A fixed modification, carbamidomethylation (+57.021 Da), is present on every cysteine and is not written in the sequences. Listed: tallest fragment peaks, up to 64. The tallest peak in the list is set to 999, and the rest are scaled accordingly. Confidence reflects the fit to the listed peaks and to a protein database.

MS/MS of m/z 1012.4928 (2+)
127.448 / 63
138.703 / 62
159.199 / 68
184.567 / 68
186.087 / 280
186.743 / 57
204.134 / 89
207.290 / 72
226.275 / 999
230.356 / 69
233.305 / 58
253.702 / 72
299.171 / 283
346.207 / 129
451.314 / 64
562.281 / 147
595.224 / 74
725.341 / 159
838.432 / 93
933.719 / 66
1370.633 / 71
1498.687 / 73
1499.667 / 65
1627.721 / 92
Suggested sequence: GQLVQQEM(+15.99)QQLYSEAAGK (confidence 99%)
Modified residues: oxidation on M8 | Molecular formula: C85H138N24O31S | Calculated monoisotopic mass: 2022.9681 Da | Mass error: +1.5 ppm | Backbone bonds with an ion: 9 of 17 | Source protein: methionine--tRNA ligase (CHLRE_02g087950v5, A0A2K3E124) | Location: 313-330 | Organism: Chlamydomonas reinhardtii | Residues whose order the peaks leave open: G1-Q2, V4-Q5, E7-Q10, S13-E14, G17-K18
What each peak is:
204.13: y2
346.21: y4
562.28: y6
725.34: y7
838.43: y8
1370.63: y12
1498.69: y13
186.09: b2
299.17: b3

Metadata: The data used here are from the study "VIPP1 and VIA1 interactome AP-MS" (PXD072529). Species in the dataset: Synechocystis sp. PCC 6803 and Chlamydomonas reinhardtii. Sample details: extract: co-immunoprecipitation eluate, in-gel trypsin digest. Cleavage enzyme: trypsin. Precursor fragmentation: HCD.